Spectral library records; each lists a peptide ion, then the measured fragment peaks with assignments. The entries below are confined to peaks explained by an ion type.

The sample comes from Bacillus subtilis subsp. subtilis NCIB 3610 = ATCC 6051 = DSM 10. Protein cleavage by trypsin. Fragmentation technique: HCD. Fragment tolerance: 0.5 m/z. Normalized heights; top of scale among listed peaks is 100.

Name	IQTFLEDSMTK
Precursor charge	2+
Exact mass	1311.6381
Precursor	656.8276
214.15:16 = a2, 225.09:52 = b2-NH3, 242.21:80 = b2, 248.11:31 = y2, 325.12:16 = b3-H2O, 343.16:24 = b3, 466.15:36 = y4, 581.16:31 = y5
591.34:25 = y10-H2O++, 648.07:25 = parent-H2O++, 710.38:55 = y6, 823.31:47 = y7, 824.36:16 = y7 isotope, 934.45:18 = b8, 970.42:38 = y8, 1071.44:100 = y9
1072.54:45 = y9 isotope, 1182.47:18 = y10-NH3
Certainty: almost certain, 99%

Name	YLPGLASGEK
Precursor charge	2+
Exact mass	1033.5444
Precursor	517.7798
249.15:59 = a2, 258.15:6 = y2-H2O, 276.13:3 = y2, 277.17:12 = b2, 333.17:3 = y3, 346.21:5 = a3, 379.84:100 = y8++, 420.18:10 = y4
491.19:11 = y5, 604.29:9 = y6, 661.24:27 = y7, 662.25:8 = y7 isotope, 758.32:78 = y8, 759.38:17 = b8
Certainty: almost certain, 99%

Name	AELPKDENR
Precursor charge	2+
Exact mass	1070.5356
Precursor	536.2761
201.03:40 = b2, 272.14:3 = y2-NH3, 289.14:12 = y2, 314.12:8 = b3, 331.30:6 = y5++, 379.84:100 = y6++, 418.19:13 = y3, 419.14:2 = y3 isotope
436.35:40 = y7++, 500.87:7 = y8++, 533.23:18 = y4, 654.28:3 = b6, 661.23:15 = y5, 662.22:3 = y5 isotope, 741.27:4 = y6-NH3, 758.25:95 = y6
759.37:27 = y6 isotope, 783.32:2 = b7, 871.37:10 = y7, 872.47:3 = y7 isotope
Certainty: almost certain, 99%

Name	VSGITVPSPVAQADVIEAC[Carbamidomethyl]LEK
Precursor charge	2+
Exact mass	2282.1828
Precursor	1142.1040
244.07:11 = b3, 329.15:29 = a4, 357.11:18 = b4, 430.21:10 = a5, 440.23:100 = b5-H2O, 441.21:26 = b5-H2O isotope, 458.12:49 = b5, 459.12:15 = b5 isotope
529.34:19 = a6, 539.20:41 = b6-H2O, 540.28:19 = b6-H2O isotope, 549.19:15 = y4, 557.18:35 = b6, 558.15:11 = b6 isotope, 620.25:18 = y5, 749.25:19 = y6
862.32:16 = y7, 864.29:47 = y16++, 961.38:10 = y8, 1147.47:15 = y10
Certainty: almost certain, 99%